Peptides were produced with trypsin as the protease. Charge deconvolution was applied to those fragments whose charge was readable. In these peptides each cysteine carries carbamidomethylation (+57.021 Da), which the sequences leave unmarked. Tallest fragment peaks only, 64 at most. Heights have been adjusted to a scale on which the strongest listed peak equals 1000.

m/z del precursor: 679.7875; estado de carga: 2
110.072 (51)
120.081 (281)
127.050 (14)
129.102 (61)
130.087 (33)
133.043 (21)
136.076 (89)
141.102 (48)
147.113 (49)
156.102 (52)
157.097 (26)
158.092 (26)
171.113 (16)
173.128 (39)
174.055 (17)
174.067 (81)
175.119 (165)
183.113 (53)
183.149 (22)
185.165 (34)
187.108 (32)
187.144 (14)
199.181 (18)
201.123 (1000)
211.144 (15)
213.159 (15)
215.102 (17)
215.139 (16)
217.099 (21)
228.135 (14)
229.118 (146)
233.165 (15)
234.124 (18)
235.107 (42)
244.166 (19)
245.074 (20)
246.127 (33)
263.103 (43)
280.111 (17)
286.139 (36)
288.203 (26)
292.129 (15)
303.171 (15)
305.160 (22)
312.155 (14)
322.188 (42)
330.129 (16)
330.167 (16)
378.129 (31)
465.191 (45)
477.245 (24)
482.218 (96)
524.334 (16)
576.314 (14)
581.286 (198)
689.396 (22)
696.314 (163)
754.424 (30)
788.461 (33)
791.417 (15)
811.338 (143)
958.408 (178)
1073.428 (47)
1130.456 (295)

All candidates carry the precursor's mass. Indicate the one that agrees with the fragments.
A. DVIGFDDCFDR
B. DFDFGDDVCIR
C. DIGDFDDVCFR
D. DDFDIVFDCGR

C

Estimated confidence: 99%
Peak assignments: 120.081: imm. F, 133.043: imm. C(cam), 158.092: y1-NH3, 171.113: internal IG, 175.119: y1, 187.108: internal DV-CO, 201.123: a2, 215.102: internal DV, 229.118: b2, 235.107: internal DF-CO, 263.103: internal DF, 286.139: b3, 305.160: y2-NH3, 322.188: y2, 330.129: internal DDV, 378.129: internal DFD, 465.191: y3-NH3, 482.218: y3, 581.286: y4, 696.314: y5, 811.338: y6, 958.408: y7, 1073.428: y8, 1130.456: y9